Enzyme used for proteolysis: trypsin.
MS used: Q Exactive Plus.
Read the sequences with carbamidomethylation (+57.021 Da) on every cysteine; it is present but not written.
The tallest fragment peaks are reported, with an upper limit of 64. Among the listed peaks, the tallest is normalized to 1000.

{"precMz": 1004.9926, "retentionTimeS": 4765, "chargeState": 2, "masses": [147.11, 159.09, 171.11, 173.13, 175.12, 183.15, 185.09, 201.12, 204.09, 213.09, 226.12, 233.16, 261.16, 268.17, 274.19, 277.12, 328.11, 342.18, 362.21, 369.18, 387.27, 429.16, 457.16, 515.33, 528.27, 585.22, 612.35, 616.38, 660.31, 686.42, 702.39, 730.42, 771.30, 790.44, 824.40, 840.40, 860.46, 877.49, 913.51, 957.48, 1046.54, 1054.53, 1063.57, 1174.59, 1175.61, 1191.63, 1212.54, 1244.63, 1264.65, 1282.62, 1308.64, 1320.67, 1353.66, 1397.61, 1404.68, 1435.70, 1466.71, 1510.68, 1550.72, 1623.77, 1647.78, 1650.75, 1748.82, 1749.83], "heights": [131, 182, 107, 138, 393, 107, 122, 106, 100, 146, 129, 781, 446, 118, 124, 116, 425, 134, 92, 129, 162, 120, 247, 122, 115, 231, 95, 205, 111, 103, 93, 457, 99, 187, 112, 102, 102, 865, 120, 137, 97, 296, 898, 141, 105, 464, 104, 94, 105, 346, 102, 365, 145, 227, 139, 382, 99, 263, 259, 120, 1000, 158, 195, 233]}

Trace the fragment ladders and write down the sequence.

The 2+ precursor ion, m/z 1004.9926, has neutral mass 2007.971 Da.

Series: y; read from: C-terminus; start: water plus a proton (19.018):
y1 175.12: +156.10 = R
y2 274.19: +99.07 = V
y3 387.27: +113.08 = L/I
y4 515.33: +128.06 = Q
y5 616.38: +101.05 = T
y6 730.42: +114.04 = N
y7 877.49: +147.07 = F
y8 1063.57: +186.08 = W
y9 1191.63: +128.06 = Q
y10 1320.67: +129.04 = E
y11 1435.70: +115.03 = D
y12 1550.72: +115.02 = D
y13 1647.78: +97.06 = P
y14 1748.82: +101.04 = T
Difference between MH+ and the last y ion: 260.16 = maybe F + L/I; order not shown

b ladder, read from the N-terminal end, beginning with a proton (1.007):
b2 261.16: +260.15 = maybe F + L/I; order not shown
b3 362.21: +101.05 = T

That gives [260.15 Da]TPDDEQWFNTQLVR; these steps do not settle the rest. Each L may be isoleucine.

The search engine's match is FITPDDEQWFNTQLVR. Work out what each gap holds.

The gap of 260.15 is FI, calculated 260.152.
Calculated mass 2007.969 Da; observed 2007.971 Da.

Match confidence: 0.99
Peak labels: W immonium = 159.09, y1 = 175.12, internal PD-CO = 185.09, internal PD = 213.09, a2 = 233.16, b2 = 261.16, y2 = 274.19, internal PDD = 328.11, b3 = 362.21, y3 = 387.27, internal TPDD = 429.16, internal PDDE = 457.16, y4 = 515.33, internal PDDEQ = 585.22, y5 = 616.38, y6 = 730.42, internal PDDEQW = 771.30, y13^2 = 824.40, y7-NH3 = 860.46, y7 = 877.49, y8-NH3 = 1046.54, y8 = 1063.57, y9-NH3 = 1174.59, y9 = 1191.63, y10 = 1320.67, y11 = 1435.70, y12 = 1550.72, y13 = 1647.78, y14 = 1748.82, y14 iso1 = 1749.83